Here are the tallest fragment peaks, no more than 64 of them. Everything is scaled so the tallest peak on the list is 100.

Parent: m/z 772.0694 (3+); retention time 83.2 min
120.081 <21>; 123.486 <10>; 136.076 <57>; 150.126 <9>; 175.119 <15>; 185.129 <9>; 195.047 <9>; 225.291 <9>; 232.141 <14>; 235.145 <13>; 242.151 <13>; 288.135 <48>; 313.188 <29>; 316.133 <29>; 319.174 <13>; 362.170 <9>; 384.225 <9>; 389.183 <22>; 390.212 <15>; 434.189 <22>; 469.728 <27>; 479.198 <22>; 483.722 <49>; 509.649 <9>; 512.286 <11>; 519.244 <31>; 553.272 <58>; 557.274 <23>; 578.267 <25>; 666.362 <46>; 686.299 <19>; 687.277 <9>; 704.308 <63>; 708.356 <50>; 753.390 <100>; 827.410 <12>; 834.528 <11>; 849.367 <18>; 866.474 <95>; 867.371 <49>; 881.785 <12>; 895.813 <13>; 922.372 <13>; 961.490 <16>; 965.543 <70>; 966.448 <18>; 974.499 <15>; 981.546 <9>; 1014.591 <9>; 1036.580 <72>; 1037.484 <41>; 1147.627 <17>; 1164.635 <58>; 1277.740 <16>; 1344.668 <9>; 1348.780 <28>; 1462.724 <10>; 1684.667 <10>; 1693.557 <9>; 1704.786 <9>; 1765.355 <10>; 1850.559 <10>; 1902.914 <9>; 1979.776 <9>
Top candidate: [Acetyl]-FNTPAMYVAIQAVLSLYASGR
Estimated confidence: confident
Molecular formula: C106H164N26O30S
Precursor error: +1.6 ppm
Share of listed intensity explained: 59%
Measured neutral mass: 2313.186 Da
Residues whose order the peaks leave open: F1-M6
Fragment ions:
y1: 175.12
y2: 232.14
y3: 319.17
y4: 390.21
y5: 553.27
y6: 666.36
y7: 753.39
y8: 866.47
y9: 965.54
y10: 1036.58
y11: 1164.64
y12: 1277.74
b6: 704.31
b7: 867.37
b8: 966.45
b9: 1037.48
y11-NH3: 1147.63
b6-H2O: 686.30
b6-NH3: 687.28
b7-H2O: 849.37
int(AI): 185.13
int(IQ): 242.15
int(AIQ): 313.19
int(AIQA): 384.23
Imm-F: 120.08
Imm-Y: 136.08

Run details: Source organism: Homo sapiens. Experimental condition: clinical group: histologically normal; time: adult; material: natural killer cells; extract: SDS-PAGE gel protein fractionation; method: gel fractionation, LTQ Orbitrap Elite; fraction: 19. MS/MS fragmentation: HCD.